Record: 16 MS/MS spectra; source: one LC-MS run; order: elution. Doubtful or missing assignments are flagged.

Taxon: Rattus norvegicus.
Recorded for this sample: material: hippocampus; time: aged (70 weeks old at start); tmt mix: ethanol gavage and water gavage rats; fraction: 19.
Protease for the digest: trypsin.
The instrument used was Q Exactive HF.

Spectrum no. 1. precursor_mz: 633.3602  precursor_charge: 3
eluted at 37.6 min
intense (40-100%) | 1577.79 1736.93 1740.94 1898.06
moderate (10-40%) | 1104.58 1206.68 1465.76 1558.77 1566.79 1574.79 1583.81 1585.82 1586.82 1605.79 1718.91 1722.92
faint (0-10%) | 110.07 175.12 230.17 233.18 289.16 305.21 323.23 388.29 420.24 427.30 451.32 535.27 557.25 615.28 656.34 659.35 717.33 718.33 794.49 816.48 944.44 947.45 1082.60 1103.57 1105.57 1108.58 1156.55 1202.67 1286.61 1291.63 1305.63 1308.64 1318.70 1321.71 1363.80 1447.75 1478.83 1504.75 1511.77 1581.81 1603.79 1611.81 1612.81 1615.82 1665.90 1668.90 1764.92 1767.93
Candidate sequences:
- (+304.21)-DDK(+304.21)DTIEK(+304.21) with a sodium ion in place of a proton (+21.982 Da); the site is not settled | about even
Peaks accounted for: 1898.06 [precursor] | 1104.58 [b4] | 1363.80 [y6] | 1478.83 [y7] | 305.21 [cleaved tag] | 451.32 [y1] | 794.49 [y4] | 1318.70 [b6] | 420.24 [b1] | 535.27 [b2] | 1447.75 [b7]

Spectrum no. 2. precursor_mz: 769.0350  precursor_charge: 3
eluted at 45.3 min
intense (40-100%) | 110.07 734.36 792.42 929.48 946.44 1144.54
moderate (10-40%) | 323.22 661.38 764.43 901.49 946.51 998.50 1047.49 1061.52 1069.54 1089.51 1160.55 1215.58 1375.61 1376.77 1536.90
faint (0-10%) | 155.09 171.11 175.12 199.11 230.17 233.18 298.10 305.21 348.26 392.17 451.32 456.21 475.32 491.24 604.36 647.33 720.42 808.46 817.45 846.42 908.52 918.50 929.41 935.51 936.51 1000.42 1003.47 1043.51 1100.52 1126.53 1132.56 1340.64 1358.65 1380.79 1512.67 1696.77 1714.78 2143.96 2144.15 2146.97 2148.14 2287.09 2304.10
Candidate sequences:
- (+304.21)-GLEGMHC(+57.02)APTPDSGVVC(+57.02)GR selected as M+1 | almost certain
PTMs: a TMTpro tag on the N-terminus, carbamidomethylation on C7 and carbamidomethylation on C17; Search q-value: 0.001; From protein: Neuronal acetylcholine receptor subunit alpha-7 (Chrna7, Q05941); Location: 391-409
Peaks accounted for: 1144.54 [y11] | 792.42 [b5] | 110.07 [immonium H] | 946.44 [y9] | 734.36 [y7] | 929.48 [b6] | 1061.52 [a7] | 1089.51 [b7] | 1215.58 [y12] | 661.38 [b4] | 1375.61 [y13] | 764.43 [a5] | 1160.55 [b8] | 901.49 [a6] | 1047.49 [y10] | 1126.53 [y11-H2O] | 604.36 [b3] | 1696.77 [b14-H2O] | 1512.67 [y14] | 305.21 [cleaved tag] | 298.10 [int HC(+57.02)] | 175.12 [y1] | 475.32 [b2] | 171.11 [int PT-CO] | 491.24 [y4] | 647.33 [y6] | 1132.56 [a8] | 1340.64 [b10-H2O] | 1358.65 [b10] | 392.17 [y3] | 199.11 [int PT] | 929.41 [y9-NH3] | 1714.78 [b14] | 456.21 [int PDSGV]

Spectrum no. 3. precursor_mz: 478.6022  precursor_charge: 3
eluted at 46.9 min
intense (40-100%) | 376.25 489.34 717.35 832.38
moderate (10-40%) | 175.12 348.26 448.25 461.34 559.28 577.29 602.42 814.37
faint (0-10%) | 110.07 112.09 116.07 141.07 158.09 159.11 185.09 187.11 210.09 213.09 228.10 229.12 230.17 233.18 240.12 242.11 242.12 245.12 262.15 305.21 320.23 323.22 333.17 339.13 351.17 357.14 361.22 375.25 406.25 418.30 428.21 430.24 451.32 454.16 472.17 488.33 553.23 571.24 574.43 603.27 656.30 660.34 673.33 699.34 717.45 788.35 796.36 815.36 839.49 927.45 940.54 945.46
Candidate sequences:
- (+304.21)-AIIDGT(-18.01)ESVSR | highly likely
PTMs: a TMTpro tag on the N-terminus and dehydration on T6; Precursor error: +0.1 ppm; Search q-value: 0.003; From protein: Receptor-type tyrosine-protein phosphatase zeta (Ptprz1, Q62656); Location: 195-205
Peaks accounted for: 489.34 [b2] | 376.25 [b1] | 832.38 [y8] | 717.35 [y7] | 448.25 [y4] | 461.34 [a2] | 814.37 [y8-H2O] | 175.12 [y1] | 348.26 [a1] | 577.29 [y5] | 602.42 [b3] | 559.28 [y5-H2O] | 305.21 [cleaved tag] | 262.15 [y2] | 945.46 [y9] | 361.22 [y3] | 245.12 [y2-NH3] | 927.45 [y9-H2O] | 717.45 [b4] | 158.09 [y1-NH3] | 357.14 [int GT(-18.01)ES] | 815.36 [y8-NH3] | 699.34 [y7-H2O] | 660.34 [y6] | 159.11 [int SV-CO] | 430.24 [y4-H2O] | 229.12 [int ID] | 112.09 [immonium R-NH3] | 187.11 [int SV] | 213.09 [int T(-18.01)E] | 839.49 [b6-H2O] | 141.07 [int GT(-18.01)] | 574.43 [a3] | 185.09 [int T(-18.01)E-CO]

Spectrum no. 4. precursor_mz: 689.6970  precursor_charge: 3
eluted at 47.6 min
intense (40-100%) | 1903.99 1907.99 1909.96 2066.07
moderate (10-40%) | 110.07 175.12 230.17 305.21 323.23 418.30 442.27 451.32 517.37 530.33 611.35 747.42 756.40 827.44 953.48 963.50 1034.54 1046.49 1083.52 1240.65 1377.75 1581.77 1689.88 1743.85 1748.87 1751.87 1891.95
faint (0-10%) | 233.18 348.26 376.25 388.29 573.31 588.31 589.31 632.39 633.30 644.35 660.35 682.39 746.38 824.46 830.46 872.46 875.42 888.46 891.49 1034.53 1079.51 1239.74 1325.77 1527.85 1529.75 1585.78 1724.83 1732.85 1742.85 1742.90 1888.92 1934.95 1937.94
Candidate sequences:
- (+304.21)-QTAASAGLVDAPAPSAASR with a sodium ion in place of a proton (+21.982 Da) (unlocalised) | about even
Peaks accounted for: 827.44 [y9] | 1240.65 [b10] | 175.12 [y1] | 305.21 [cleaved tag] | 1046.49 [y11-NH3] | 756.40 [y8] | 588.31 [y6] | 891.49 [b7]

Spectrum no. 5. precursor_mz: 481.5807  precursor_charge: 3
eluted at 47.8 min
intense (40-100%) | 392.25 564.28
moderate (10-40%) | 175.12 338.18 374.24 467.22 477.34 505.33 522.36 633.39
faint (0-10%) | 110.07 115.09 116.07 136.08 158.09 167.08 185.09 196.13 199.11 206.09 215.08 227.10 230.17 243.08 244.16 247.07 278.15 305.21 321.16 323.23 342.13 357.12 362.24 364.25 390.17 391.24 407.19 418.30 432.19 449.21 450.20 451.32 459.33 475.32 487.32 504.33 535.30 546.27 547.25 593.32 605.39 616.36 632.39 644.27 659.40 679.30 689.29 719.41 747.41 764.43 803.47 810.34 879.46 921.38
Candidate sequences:
- (+304.21)-SLQMDPEYR | almost certain
PTMs: a TMTpro tag on the N-terminus; Precursor error: +0.5 ppm; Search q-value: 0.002; From protein: Vesicle-fusing ATPase (Nsf, Q9QUL6); Location: 717-725
Peaks accounted for: 564.28 [y4] | 392.25 [b1] | 505.33 [b2] | 338.18 [y2] | 633.39 [b3] | 175.12 [y1] | 477.34 [a2] | 467.22 [y3] | 547.25 [y4-NH3] | 810.34 [y6] | 227.10 [int PE] | 321.16 [y2-NH3] | 487.32 [b2-H2O] | 679.30 [y5] | 364.25 [a1] | 605.39 [a3] | 158.09 [y1-NH3] | 305.21 [cleaved tag] | 199.11 [int PE-CO] | 136.08 [immonium Y] | 247.07 [int MD] | 449.21 [y3-H2O] | 747.41 [b4-NH3] | 390.17 [int PEY] | 616.36 [b3-NH3] | 764.43 [b4] | 921.38 [y7-NH3] | 879.46 [b5] | 546.27 [y4-H2O] | 342.13 [int DPE] | 450.20 [y3-NH3]

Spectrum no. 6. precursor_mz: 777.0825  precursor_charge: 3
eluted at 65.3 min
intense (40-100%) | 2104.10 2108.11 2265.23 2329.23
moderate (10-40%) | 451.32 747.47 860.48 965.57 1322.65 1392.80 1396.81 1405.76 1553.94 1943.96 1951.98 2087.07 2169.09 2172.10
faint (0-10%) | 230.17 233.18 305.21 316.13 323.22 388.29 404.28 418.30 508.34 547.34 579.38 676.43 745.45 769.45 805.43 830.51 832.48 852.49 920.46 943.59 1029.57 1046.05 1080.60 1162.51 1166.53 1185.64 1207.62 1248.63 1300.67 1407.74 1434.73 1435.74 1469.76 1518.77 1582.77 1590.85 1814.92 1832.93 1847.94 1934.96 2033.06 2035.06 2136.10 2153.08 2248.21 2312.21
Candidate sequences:
- (+304.21)-LEQGQPIDDLM(+15.99)PAQK(+304.21) with a sodium ion in place of a proton (+21.982 Da); the site is not settled | about even
Peaks accounted for: 2329.23 [precursor] | 1322.65 [b9] | 747.47 [y4] | 1405.76 [y10-CH4SO] | 860.48 [b5] | 451.32 [y1] | 418.30 [b1] | 1847.94 [y14-CH4SO] | 1518.77 [b11-CH4SO] | 547.34 [b2] | 305.21 [cleaved tag] | 1435.74 [b10] | 832.48 [a5] | 1582.77 [b11] | 579.38 [y2] | 1080.60 [y7-CH4SO] | 1185.64 [b8] | 1407.74 [a10] | 1590.85 [y12-CH4SO] | 1469.76 [y10] | 1814.92 [b14-CH4SO] | 943.59 [y6-CH4SO] | 830.51 [y5-CH4SO]

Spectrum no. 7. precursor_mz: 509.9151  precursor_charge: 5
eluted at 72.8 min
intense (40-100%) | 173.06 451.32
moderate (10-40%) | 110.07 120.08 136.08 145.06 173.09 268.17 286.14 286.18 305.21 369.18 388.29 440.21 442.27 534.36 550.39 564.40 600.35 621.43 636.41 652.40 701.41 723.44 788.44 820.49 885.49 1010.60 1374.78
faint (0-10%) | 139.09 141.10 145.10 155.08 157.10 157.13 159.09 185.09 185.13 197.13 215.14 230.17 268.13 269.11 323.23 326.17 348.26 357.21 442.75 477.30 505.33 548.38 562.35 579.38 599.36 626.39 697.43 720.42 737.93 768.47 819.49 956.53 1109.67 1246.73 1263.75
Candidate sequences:
- (+304.21)-HIAAALEVHQVLLPGLQK(+304.21) | almost certain
PTMs: a TMTpro tag on the N-terminus and a TMTpro tag on K18; Precursor error: -0.4 ppm; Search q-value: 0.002; From protein: Fumarate hydratase, mitochondrial (Fh, P14408); Location: 193-210
Peaks accounted for: 451.32 [y1] | 1374.78 [b10] | 305.21 [cleaved tag] | 110.07 [immonium H] | 268.17 [int LPG] | 1010.60 [b7] | 442.27 [b1] | 1246.73 [b9] | 562.35 [y2-NH3] | 768.47 [b5] | 1109.67 [b8] | 697.43 [b4] | 626.39 [b3] | 579.38 [y2]

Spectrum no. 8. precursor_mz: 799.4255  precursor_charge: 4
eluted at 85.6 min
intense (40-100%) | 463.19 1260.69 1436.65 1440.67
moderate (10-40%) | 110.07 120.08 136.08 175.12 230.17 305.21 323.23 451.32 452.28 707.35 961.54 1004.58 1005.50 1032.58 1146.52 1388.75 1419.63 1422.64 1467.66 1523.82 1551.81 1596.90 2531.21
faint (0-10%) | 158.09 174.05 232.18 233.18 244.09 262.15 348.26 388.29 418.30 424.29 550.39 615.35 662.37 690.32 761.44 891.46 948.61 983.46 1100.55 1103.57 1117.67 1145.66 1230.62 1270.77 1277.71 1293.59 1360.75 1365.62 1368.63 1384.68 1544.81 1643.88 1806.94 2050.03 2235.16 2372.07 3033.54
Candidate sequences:
- (+304.21)-RAEVSNAIDQYVTGTIGEGEDLVK(+304.21) and a sodium ion in place of a proton (+21.982 Da), position not fixed by the fragments | about even
Peaks accounted for: 1260.69 [b9] | 1388.75 [b10] | 1032.58 [b7] | 451.32 [y1] | 1004.58 [a7] | 961.54 [b6] | 305.21 [cleaved tag] | 1551.81 [b11] | 1523.82 [a11] | 136.08 [immonium Y] | 1145.66 [b8] | 1544.81 [y12] | 1360.75 [a10] | 550.39 [y2] | 1643.88 [y13] | 1806.94 [y14] | 1117.67 [a8] | 2050.03 [y16]

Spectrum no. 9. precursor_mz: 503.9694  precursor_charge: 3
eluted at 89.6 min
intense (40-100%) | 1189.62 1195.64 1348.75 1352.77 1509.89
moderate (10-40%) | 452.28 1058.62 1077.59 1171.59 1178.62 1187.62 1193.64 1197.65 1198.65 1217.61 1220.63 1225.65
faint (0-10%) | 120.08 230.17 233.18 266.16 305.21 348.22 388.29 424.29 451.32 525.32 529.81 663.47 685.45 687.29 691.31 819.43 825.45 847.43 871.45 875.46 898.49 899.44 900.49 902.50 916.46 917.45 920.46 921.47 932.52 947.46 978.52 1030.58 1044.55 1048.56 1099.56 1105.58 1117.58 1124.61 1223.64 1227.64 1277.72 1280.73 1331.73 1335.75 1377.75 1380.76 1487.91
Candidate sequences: unidentified

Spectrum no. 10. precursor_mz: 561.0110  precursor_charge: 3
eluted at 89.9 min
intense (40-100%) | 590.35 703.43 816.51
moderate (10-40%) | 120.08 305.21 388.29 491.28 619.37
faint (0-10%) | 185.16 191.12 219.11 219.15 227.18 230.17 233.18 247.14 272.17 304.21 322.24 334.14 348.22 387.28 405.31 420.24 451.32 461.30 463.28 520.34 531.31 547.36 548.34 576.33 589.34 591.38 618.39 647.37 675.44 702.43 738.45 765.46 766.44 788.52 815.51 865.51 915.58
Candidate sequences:
- (+304.21)-DAVLLVFAN(-17.03)K(+304.21) | more likely than not
Peaks accounted for: 703.43 [b4] | 590.35 [b3] | 816.51 [b5] | 120.08 [immonium F] | 305.21 [cleaved tag] | 491.28 [b2] | 619.37 [y3] | 766.44 [y4] | 548.34 [y2] | 915.58 [b6] | 420.24 [b1] | 191.12 [int FA-CO] | 675.44 [a4] | 219.11 [int FA] | 219.15 [int VF-CO] | 788.52 [a5] | 865.51 [y5] | 247.14 [int VF] | 451.32 [y1] | 531.31 [y2-NH3] | 227.18 [int LL] | 463.28 [a2]

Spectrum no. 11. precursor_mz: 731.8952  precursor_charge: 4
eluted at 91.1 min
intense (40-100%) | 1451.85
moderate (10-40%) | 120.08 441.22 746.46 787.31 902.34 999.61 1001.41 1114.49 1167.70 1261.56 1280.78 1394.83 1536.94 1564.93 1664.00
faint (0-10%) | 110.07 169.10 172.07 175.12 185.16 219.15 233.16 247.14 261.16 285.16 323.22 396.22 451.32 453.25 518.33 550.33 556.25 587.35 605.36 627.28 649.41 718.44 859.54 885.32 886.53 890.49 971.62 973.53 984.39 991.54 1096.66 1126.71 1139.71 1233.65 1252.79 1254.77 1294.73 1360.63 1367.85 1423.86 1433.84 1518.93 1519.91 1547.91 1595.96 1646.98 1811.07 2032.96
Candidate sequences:
- (+304.21)-AAASLGDTLSEQQLGDSDIPVIVYR selected as M+2 | highly likely
PTMs: a TMTpro tag on the N-terminus
Peaks accounted for: 746.46 [y6] | 605.36 [b4] | 175.12 [y1] | 1233.65 [y11] | 991.54 [b8] | 550.33 [y4] | 587.35 [b4-H2O] | 518.33 [b3] | 859.54 [y7] | 890.49 [b7] | 649.41 [y5] | 973.53 [b8-H2O] | 718.44 [b5]

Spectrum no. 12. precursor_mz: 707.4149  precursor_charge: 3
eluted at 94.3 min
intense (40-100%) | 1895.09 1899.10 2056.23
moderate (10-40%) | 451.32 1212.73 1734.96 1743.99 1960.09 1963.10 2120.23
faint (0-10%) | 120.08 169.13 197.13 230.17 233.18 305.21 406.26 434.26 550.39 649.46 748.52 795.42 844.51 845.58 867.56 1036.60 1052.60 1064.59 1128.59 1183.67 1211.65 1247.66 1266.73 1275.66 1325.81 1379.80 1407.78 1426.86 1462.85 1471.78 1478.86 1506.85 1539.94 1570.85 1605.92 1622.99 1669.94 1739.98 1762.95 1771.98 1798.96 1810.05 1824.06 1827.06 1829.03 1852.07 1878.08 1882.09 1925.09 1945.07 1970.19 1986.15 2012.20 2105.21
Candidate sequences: no peptide assigned

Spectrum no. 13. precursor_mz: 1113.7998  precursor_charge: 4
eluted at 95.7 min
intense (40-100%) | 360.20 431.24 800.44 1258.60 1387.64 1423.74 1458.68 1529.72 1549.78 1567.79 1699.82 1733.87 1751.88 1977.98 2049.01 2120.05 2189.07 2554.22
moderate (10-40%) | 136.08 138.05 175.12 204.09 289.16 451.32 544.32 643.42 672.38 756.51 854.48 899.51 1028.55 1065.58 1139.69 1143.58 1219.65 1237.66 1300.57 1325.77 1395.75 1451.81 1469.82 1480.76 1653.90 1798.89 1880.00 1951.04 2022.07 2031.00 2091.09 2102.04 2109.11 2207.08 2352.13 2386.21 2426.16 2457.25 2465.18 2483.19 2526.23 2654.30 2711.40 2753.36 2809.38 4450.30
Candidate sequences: no peptide assigned

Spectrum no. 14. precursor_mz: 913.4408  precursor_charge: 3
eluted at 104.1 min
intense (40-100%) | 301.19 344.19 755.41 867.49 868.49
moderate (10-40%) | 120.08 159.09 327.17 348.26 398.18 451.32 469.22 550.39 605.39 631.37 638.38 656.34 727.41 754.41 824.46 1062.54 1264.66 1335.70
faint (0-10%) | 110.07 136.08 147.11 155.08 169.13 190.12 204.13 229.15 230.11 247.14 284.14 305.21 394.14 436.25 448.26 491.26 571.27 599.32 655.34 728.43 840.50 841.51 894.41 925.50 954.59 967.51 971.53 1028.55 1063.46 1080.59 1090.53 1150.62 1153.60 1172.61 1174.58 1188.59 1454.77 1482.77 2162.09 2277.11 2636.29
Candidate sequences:
- (+304.21)-YAVWFGGSMLASTPEFFQVC(+57.02)H | more likely than not
Peaks accounted for: 120.08 [immonium F] | 824.46 [b4] | 638.38 [b3] | 159.09 [immonium W] | 971.53 [b5] | 1063.46 [y8] | 305.21 [cleaved tag] | 136.08 [immonium Y] | 1028.55 [b6] | 110.07 [immonium H] | 1172.61 [b8]

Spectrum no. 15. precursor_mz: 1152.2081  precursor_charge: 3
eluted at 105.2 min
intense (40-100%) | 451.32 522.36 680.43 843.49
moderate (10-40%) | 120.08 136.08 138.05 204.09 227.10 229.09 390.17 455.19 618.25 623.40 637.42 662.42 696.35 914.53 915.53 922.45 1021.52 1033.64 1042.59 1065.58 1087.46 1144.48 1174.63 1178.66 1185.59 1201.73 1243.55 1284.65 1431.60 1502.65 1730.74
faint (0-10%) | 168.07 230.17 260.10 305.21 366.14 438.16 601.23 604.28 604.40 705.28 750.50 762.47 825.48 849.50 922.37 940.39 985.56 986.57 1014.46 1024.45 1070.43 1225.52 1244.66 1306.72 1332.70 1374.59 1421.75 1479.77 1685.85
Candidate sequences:
- NNPEYSSFFGVMGASSAMVFSAMGAAYGTAK(+304.21) | highly likely
PTMs: a TMTpro tag on K31; Precursor error: +0.6 ppm; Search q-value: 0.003; From protein: V-type proton ATPase 16 kDa proteolipid subunit c (Atp6v0c, P63081); Location: 6-36
Peaks accounted for: 680.43 [y4] | 843.49 [y5] | 451.32 [y1] | 522.36 [y2] | 1042.59 [y8] | 623.40 [y3] | 914.53 [y6] | 136.08 [immonium Y] | 662.42 [y4-H2O] | 390.17 [int PEY] | 120.08 [immonium F] | 229.09 [b2] | 618.25 [b5] | 455.19 [b4] | 227.10 [int PE] | 1225.52 [b11-NH3] | 825.48 [y5-H2O] | 438.16 [b4-NH3] | 705.28 [b6] | 1244.66 [y10] | 601.23 [b5-NH3] | 305.21 [cleaved tag] | 260.10 [int MGA] | 985.56 [y7]

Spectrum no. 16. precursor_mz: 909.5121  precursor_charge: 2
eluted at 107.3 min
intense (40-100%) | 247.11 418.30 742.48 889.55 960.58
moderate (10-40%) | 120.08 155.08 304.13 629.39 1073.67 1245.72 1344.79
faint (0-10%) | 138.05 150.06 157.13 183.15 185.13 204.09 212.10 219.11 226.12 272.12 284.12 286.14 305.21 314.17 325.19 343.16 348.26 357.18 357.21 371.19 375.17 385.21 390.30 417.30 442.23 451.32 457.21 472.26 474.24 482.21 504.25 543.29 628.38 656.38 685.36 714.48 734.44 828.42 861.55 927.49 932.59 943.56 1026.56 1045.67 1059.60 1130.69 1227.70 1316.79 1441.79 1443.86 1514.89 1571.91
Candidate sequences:
- (+304.21)-IPNIFAIGDVVAGPM | almost certain
PTMs: a TMTpro tag on the N-terminus; Precursor error: +0.8 ppm; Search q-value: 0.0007; From protein: Dihydrolipoyl dehydrogenase, mitochondrial (Dld, Q6P6R2); Location: 347-361
Peaks accounted for: 960.58 [b6] | 889.55 [b5] | 742.48 [b4] | 247.11 [y2] | 418.30 [b1] | 1073.67 [b7] | 1245.72 [b9] | 304.13 [y3] | 629.39 [b3] | 120.08 [immonium F] | 1344.79 [b10] | 155.08 [int GP] | 1443.86 [b11] | 390.30 [a1] | 1130.69 [b8] | 714.48 [a4] | 286.14 [int IGD] | 357.18 [int AIGD] | 375.17 [y4] | 543.29 [int PNIFA] | 1514.89 [b12] | 656.38 [int PNIFAI] | 325.19 [int PNI] | 305.21 [cleaved tag] | 1571.91 [b13] | 861.55 [a5] | 226.12 [int AGP] | 474.24 [y5] | 272.12 [int GDV] | 943.56 [b6-NH3] | 1045.67 [a7] | 157.13 [int AI-CO] | 1316.79 [a10] | 1227.70 [b9-H2O] | 932.59 [a6] | 472.26 [int PNIF] | 219.11 [int FA] | 185.13 [int AI] | 385.21 [int IGDV] | 371.19 [int GDVV] | 150.06 [y1] | 212.10 [int PN]